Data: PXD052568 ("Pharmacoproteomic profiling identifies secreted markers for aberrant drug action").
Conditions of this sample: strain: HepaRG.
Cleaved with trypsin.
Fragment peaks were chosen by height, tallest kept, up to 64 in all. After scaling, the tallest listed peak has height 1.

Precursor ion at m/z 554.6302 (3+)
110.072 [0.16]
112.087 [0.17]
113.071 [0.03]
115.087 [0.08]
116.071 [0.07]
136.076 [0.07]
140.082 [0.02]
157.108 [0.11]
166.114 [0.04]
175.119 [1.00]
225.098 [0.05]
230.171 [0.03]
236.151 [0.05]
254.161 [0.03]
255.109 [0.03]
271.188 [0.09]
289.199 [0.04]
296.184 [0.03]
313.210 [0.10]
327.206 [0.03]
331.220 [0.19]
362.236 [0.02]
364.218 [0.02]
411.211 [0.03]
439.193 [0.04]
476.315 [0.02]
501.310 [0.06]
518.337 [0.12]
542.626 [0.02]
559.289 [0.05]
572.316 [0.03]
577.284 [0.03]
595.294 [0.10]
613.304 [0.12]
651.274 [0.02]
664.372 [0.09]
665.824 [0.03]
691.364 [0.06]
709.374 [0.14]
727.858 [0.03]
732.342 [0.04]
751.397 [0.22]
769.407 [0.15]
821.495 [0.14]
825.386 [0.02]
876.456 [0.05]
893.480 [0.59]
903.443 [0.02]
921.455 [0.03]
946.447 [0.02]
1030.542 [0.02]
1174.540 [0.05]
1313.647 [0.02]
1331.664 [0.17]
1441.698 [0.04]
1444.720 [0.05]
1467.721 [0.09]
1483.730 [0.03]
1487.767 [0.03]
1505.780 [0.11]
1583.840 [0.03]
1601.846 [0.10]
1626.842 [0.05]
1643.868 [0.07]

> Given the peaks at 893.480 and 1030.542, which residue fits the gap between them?
The match is histidine (H): gap 137.062, residue mass 137.059.

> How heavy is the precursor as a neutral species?
By the relation M = (m/z − 1.00728) × 3, M is 1660.869 Da.

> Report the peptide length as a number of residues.
The peptide is 11 residues long.

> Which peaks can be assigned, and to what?
y1 +R = 175.119; y2 +R = 331.220; y2²⁺ = 166.114; y6 = 769.407; b1 +(tmtpro)-G = 362.236; b2 +R = 518.337; b5 +YPD = 893.480; b6 +H = 1030.542; b7²⁺ +S = 559.289; b9 +VD = 1331.664; b10 +R = 1487.767; y1-H2O = 157.108; y2-H2O = 313.210; y6-H2O = 751.397; b2-NH3 = 501.310; b3-NH3 = 664.372; b5-NH3 = 876.456; b9-H2O = 1313.647; internal HS = 225.098; internal DHSV = 439.193; internal PDHSVD = 651.274; H immonium = 110.072; R-NH3 immonium = 112.087; Y immonium = 136.076

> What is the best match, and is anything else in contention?
(tmtpro)-GRYPDHSVDRR, very high

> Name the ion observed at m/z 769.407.
mz=769.407; ion=y6; description=the last 6 residues (HSVDRR), charge 1+

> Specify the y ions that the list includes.
y1, y2 and y6.

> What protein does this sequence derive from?
Scaffold attachment factor B1 (SAFB, Q15424), residues 755 to 765.

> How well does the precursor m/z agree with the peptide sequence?
The expected m/z is 554.6312, making the error -1.8 ppm.